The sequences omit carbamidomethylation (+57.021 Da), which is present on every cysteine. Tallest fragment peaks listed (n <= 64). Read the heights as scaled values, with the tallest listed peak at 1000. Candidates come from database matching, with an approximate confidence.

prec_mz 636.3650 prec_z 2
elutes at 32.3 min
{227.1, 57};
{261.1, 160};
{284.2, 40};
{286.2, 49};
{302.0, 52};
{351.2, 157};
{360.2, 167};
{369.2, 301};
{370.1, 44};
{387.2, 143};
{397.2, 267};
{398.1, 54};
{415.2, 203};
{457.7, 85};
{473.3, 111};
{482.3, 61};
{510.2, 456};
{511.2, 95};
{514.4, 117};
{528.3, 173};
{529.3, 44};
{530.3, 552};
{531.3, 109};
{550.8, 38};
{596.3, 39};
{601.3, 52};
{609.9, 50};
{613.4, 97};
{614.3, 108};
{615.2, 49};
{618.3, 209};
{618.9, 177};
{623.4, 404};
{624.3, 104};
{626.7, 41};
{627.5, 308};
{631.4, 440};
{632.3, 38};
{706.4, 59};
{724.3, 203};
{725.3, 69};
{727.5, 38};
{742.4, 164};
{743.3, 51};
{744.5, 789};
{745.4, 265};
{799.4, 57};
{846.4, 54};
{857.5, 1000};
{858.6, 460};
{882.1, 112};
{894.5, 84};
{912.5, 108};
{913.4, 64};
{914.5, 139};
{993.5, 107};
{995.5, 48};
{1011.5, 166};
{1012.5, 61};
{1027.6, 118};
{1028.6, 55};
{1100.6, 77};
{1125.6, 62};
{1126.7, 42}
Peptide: EDGILLTGLVNK
Estimated confidence: high
Next best: none
Modifications: none; Chemical formula: C56H98N14O19; Calculated mass: 1270.7133 Da; Explained intensity: 82%; Cleavages seen: 10 of 11; From protein: DRTGG domain-containing protein (B2M23_11890, A0AAC9W3E9)
Peak labels: 227.1 b2-H2O, 261.1 y2, 284.2 b3-H2O, 302.0 b3, 360.2 y3, 387.2 a4, 397.2 b4-H2O, 415.2 b4, 473.3 y4, 510.2 b5-H2O, 511.2 b5-H2O M+1, 514.4 y10 2+, 528.3 b5, 529.3 b5 M+1, 530.3 y5, 531.3 y5 M+1, 613.4 y6-H2O, 614.3 y6-NH3, 615.2 y6-NH3 M+1, 623.4 b6-H2O, 624.3 b6-H2O M+1, 627.5 precursor-H2O 2+, 631.4 y6, 632.3 y6 M+1, 724.3 b7-H2O, 725.3 b7-H2O M+1, 727.5 y7-NH3, 742.4 b7, 743.3 b7 M+1, 744.5 y7, 745.4 y7 M+1, 799.4 b8, 857.5 y8, 858.6 y8 M+1, 894.5 b9-H2O, 912.5 b9, 913.4 b9 M+1, 993.5 b10-H2O, 1011.5 b10, 1012.5 b10 M+1, 1027.6 y10, 1028.6 y10 M+1, 1125.6 b11, 1126.7 b11 M+1

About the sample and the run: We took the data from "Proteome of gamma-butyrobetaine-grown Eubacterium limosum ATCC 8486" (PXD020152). The sample analysed here came from Eubacterium limosum. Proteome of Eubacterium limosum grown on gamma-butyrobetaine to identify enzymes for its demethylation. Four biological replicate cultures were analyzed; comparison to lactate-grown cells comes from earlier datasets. Conditions of this sample: strain: ATCC 8486; genome: CP019962.1; material: cells; treatment: gamma-butyrobetaine as growth substrate; dose: 50 mM; medium: defined anaerobic low salt medium. Cleaved with trypsin. What were the spectra measured on? Orbitrap Fusion. MS2 resolution: low (0.5 m/z tolerance).